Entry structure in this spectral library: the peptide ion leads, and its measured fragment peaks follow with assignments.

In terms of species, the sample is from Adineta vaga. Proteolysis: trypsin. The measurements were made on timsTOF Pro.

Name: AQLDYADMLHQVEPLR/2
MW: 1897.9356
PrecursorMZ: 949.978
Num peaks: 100
266.125 5 int HQ
313.184 9 b3
350.122 10
351.140 5
357.179 5 int QLD
365.197 5
368.230 15 y3-NH3
385.258 72 y3
393.184 5
428.214 28 b4
439.251 5
439.746 5
478.193 13
479.204 6
496.291 6 y8 2+
514.298 66 y4
515.292 10
546.258 19
549.237 5
552.283 5
563.288 14
572.221 6
574.254 16 b5-NH3
591.278 29 b5
594.224 5
594.267 7
596.204 6
601.800 6
604.278 5
613.369 77 y5
615.369 6
619.312 5 y10 2+
620.331 6
633.255 5
633.287 7
634.317 19 a6
645.290 6 b6-NH3
654.839 17 y11 2+
654.858 5
662.312 31 b6
680.275 5
681.297 6
722.315 7
722.390 5
724.408 5 y6-NH3
727.863 13 y12-NH3 2+
731.330 7
736.372 43 y12 2+
736.392 6
736.874 46 y12 2+ 13C
741.426 99 y6
742.394 6
760.322 6 b7-NH3
777.340 40 b7
778.325 5
781.328 10
793.891 23 y13 2+
816.365 7
829.390 6
829.897 7
832.377 5
837.338 5
841.927 8 y14-NH3 2+
850.428 65 y14 2+
878.481 100 y7
905.387 8
905.928 7 y15-NH3 2+
906.944 6
908.383 27 b8
914.453 12 y15 2+
919.437 7
921.898 5
923.955 5
932.466 19
933.450 7
940.972 7 p-H2O 2+
941.462 39 p-NH3 2+
941.492 5
952.456 7
952.631 5
952.998 5
984.402 5
991.572 43 y8
993.462 5
993.589 5
1003.453 6 b9-H2O
1004.431 6 b9-NH3
1021.472 20 b9
1036.460 6
1122.611 29 y9
1158.488 6
1158.517 8 b10
1237.632 45 y10
1239.625 14
1240.656 5
1308.669 20 y11
1311.677 5
1385.650 7 b12
1471.741 5 y12
1701.841 5
Confidence: 99%

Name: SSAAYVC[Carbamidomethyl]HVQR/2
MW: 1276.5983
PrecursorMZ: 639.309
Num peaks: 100
146.310 3
228.096 10 b3-H2O
246.078 4
246.107 7 b3
261.125 4
272.110 3
275.142 3
289.153 4 a4
299.135 7 b4-H2O
303.177 3 y2
306.145 4 int AAY
317.146 17 b4
319.146 3
323.099 2
328.165 3
335.191 3
350.170 7 y5 2+
375.164 4
393.176 4 int SAAY
400.207 2
402.243 6 y3
403.225 2
416.167 3
417.178 3
434.203 3
435.209 3
436.189 4
444.189 3
452.216 11 a5
453.211 4
462.196 9 b5-H2O
480.208 13 b5
481.240 13 y7 2+
481.259 3
482.737 2
487.753 3
508.254 2
508.812 3
516.755 20 y8 2+
516.779 3
525.226 3 int C[Carbamidomethyl]HVQ
529.757 3
534.233 3
534.261 3
536.786 2
539.305 37 y4
543.783 2
552.278 22 y9 2+
561.229 3
566.792 2
567.775 4
575.294 2
575.309 2
576.767 8
576.783 4
582.779 3
584.773 3
587.274 2 y10-NH3 2+
590.775 2
591.778 3
595.789 5 y10 2+
595.808 2
601.290 2
609.251 2
613.760 3
621.798 5
630.304 3 p-H2O 2+
630.316 3
630.792 9 p-NH3 2+
632.300 3
632.824 2
636.326 2
675.337 3
682.313 8 y5-NH3
699.263 3
699.335 100 y5
699.367 2
700.304 3
781.381 3 y6-NH3
798.360 3
798.407 76 y6
849.364 3
871.473 3
872.452 3
876.361 4 b8
944.446 7 y7-NH3
961.441 4
961.469 52 y7
961.498 5
962.448 4
975.439 5 b9
977.448 2
980.445 3
1000.505 2
1015.486 11 y8-NH3
1032.470 5
1032.509 31 y8
1103.503 3 b10
1103.535 13 y9
1133.622 2
Confidence: 99%

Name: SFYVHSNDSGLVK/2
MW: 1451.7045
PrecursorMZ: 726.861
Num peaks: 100
227.175 6
235.109 19 b2
246.181 10 y2
394.724 5
398.171 63 b3
417.197 5
417.285 5
432.155 5
433.165 5
434.173 6
440.242 6
454.173 13
461.170 5
470.242 15
470.731 6
478.745 34 y9 2+
482.228 5
484.223 6
490.210 5
497.238 17 b4
503.319 32 y5
504.205 6
507.295 7
525.197 6
527.790 5
528.246 5
528.279 51 y10 2+
528.793 6
530.224 7
530.743 5
541.203 9
547.731 11 b10 2+
553.216 5
560.759 7
563.272 5
572.272 5
574.251 11
590.285 12
598.221 12
604.770 8
604.809 5
606.303 19 a5
607.316 17
609.807 56 y11 2+
610.540 6
613.359 6
617.291 9
618.346 5 y6
622.258 6
634.262 6
634.298 33 b5
656.286 5
661.262 5
665.320 7
683.318 7
683.336 14 y12 2+
683.856 5
688.845 5
691.838 5
694.320 7
711.279 6
711.308 28
711.338 5
716.269 7
716.300 10
717.861 25 p-H2O 2+
717.888 6
718.338 21 p-NH3 2+
718.854 12
719.875 5
721.335 7 b6
728.900 5
730.688 5
732.396 31 y7
732.422 7
733.389 6
787.429 9
793.346 7
803.390 8
807.363 5
810.383 12
819.422 99 y8
828.394 6
938.472 7 y9-H2O
940.469 6
950.405 23 b8
956.475 100 y9
958.557 5
1009.440 6
1037.535 5 y10-H2O
1055.540 13 y10
1055.559 17
1056.552 22
1066.555 5
1076.443 6 b10-H2O
1094.453 22 b10
1207.541 16 b11
1219.615 8
1306.613 10 b12
1323.637 5
Confidence: 99%

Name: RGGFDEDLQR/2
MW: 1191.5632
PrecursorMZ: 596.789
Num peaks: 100
206.093 7
258.144 7
258.152 8
276.135 7
278.122 18
333.159 8
341.197 8
349.158 9
357.651 7
365.185 11
405.673 6
416.261 74 y3
417.191 10
417.257 9
418.204 6
420.235 9
422.702 15
427.260 6
436.224 8
446.204 7
448.231 13
463.232 11
474.211 8
476.235 6
496.236 14
496.742 14
523.239 7
529.782 7
531.285 7 y4
532.249 10
533.245 49 b5
534.241 27
537.240 9
539.781 21
555.252 21
557.262 16
567.771 12
571.244 7
575.779 22
578.758 20
579.265 25
580.754 7
587.770 35
588.275 100 p-NH3 2+
588.305 13
588.748 6
589.265 32
589.288 20
589.756 20
591.952 6
598.763 9
598.783 13
599.297 62
616.269 19
617.270 23
618.279 35
619.325 40
634.290 12 a6
660.334 41 y5
662.290 15 b6
662.343 7
678.339 11
688.306 7
705.328 14
712.312 6
725.344 7
729.187 6
729.351 18
730.357 24
734.334 25
735.365 13
736.321 6
750.364 21
755.438 6
760.284 22 b7-NH3
777.318 85 b7
827.370 15
843.393 15
844.397 39
849.428 8
881.401 27
890.399 29 b8
916.391 7
920.470 31
925.023 8
953.452 9
974.441 7
974.465 7
979.438 8 y8
981.502 12
982.489 12
990.475 8
991.470 18
1018.470 23 b9
1019.455 17 y9-NH3
1032.406 10
1036.472 31 y9
1048.514 16
1086.503 10
1133.520 10
Confidence: 99%

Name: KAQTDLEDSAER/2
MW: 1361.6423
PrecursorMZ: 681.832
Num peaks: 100
212.143 6
248.141 6
274.138 10
287.136 12 y2-NH3
310.186 11 b3-H2O
328.115 9
328.199 13 b3
352.141 6
352.150 8
352.663 5
353.196 6
358.173 10 y3-NH3
361.177 8
371.203 26
377.203 6
378.181 5
385.138 5
395.645 8
399.141 5
401.181 7
416.179 7 int AQTD
417.178 5
421.220 5
429.247 7 b4
462.165 6
462.230 100 y4
463.244 6
483.228 7
484.241 7
487.199 6
504.158 7
509.234 5 y9-H2O 2+
518.736 6
526.251 6
527.249 12 b5-NH3
529.260 7
540.731 6
544.268 28 b5
544.289 15
561.203 5
564.248 7
565.240 8
570.258 7
573.261 25 y10-H2O 2+
577.259 46 y5
582.265 18 y10 2+
585.802 6
595.250 7
600.768 6
608.260 6
609.262 12 y11-NH3 2+
617.764 18
629.363 8 a6
639.348 5 b6-H2O
656.284 7
657.356 12 b6
660.320 11
661.315 6
664.309 16
665.807 11
667.656 5
672.298 12
672.824 57 p-H2O 2+
673.320 91 p-NH3 2+
674.331 24
706.301 79 y6
716.277 9
722.353 10
758.405 5 a7
786.397 8 b7
819.361 6
819.383 76 y7
820.399 12
827.357 5
828.361 7
839.387 5
842.342 5
850.338 6
878.325 15
892.347 9
901.432 47 b8
917.383 6 y8-NH3
934.414 50 y8
942.441 5
963.417 7
991.412 12
991.435 10
1017.445 11 y9-H2O
1035.462 68 y9
1060.493 7
1061.496 15
1086.482 5
1146.505 10 y10-NH3
1163.517 43 y10
1167.517 6
1188.534 11 b11
1216.542 6 y11-H2O
1217.540 13 y11-NH3
1234.559 88 y11
1236.596 7
Confidence: 99%

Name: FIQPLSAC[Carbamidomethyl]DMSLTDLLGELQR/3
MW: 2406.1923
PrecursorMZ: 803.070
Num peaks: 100
233.166 2 a2
249.124 2
298.182 2
303.179 4 y2
330.168 2 int LTD
335.194 3
367.235 4
388.153 2
389.219 21 b3
391.198 2
399.188 2
416.262 9 y3
417.200 3 int SLTD
434.139 2
476.125 2
482.265 4
486.270 2 b4
545.307 16 y4
559.311 2
559.772 2
565.174 2
571.361 4 a5
576.337 4
582.263 2
584.313 2 y5-H2O
585.304 3 y5-NH3
593.764 3
599.358 13 b5
602.297 2
602.327 100 y5
603.270 2
618.238 3
626.279 2
626.786 2
634.197 3
636.253 2
644.272 12 int PLSAC[Carbamidomethyl]D
645.265 2
646.269 2
648.404 3
652.205 2
663.269 2
668.375 4 b6-H2O
673.317 2
673.821 5
675.409 7
682.320 2
686.387 9 b6
699.383 3
715.409 43 y6
723.844 2
724.345 3
749.319 2
757.425 10 b7
775.314 4
777.315 2
782.381 5
788.486 4
790.363 2
816.496 8
821.332 5
823.316 2
828.488 18 y7
844.331 6
862.343 5
873.517 11
894.345 3
900.998 4
917.535 2
918.466 2
918.536 3
934.411 2
943.524 22 y8
957.424 2
965.028 2
974.567 11
975.431 2
991.403 2
1000.990 2 y18-H2O 2+
1001.995 5
1005.451 2
1006.454 2
1008.543 6
1010.002 6 y18 2+
1030.614 2
1031.613 2
1032.479 8 b9
1044.570 26 y9
1076.484 2
1118.528 3
1157.658 3 y10
1163.523 4 b10
1188.701 2
1189.703 3
1191.503 2
1192.506 3
1232.541 4 b11-H2O
1234.552 3
1244.688 3 y11
1250.556 4 b11
Confidence: 99%